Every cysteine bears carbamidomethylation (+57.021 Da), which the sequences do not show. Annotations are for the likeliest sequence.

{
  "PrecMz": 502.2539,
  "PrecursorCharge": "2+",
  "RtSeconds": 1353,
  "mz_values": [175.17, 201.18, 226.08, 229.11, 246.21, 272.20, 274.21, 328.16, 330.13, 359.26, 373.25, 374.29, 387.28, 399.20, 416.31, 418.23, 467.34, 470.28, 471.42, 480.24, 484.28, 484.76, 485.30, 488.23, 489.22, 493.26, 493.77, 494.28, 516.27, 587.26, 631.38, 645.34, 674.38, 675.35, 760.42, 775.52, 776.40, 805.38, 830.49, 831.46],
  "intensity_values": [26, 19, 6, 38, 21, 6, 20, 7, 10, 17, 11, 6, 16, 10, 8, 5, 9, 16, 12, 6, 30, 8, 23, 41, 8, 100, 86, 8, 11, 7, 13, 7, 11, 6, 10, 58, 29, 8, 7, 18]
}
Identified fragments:
175.17 → y1
201.18 → a2
229.11 → b2
272.20 → y2
330.13 → b3
359.26 → y3
399.20 → b4-H2O
470.28 → y4-H2O
488.23 → y4
489.22 → y4 M+1
493.26 → p-H2O^2
516.27 → b5
587.26 → y5
645.34 → b6
674.38 → y6
675.35 → y6 M+1
775.52 → y7
776.40 → y7 M+1
Best hit: VETSVESPR, probability 99%
Intensity explained: 56% | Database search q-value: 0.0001 | From protein: Uncharacterized protein (AB1Y20_001093, A0AB34JCY3) | Observed mass: 1002.493 Da

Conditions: Source species: Prymnesium parvum. Sample details: strain: 12B1; material: lyophilized cell pellet; extract: tryptic peptides (urea/SDS lysate). Digestion: trypsin. The instrument was Orbitrap Fusion, and the fragmentation method was CID. Expect fragment mass errors of up to 0.5 m/z.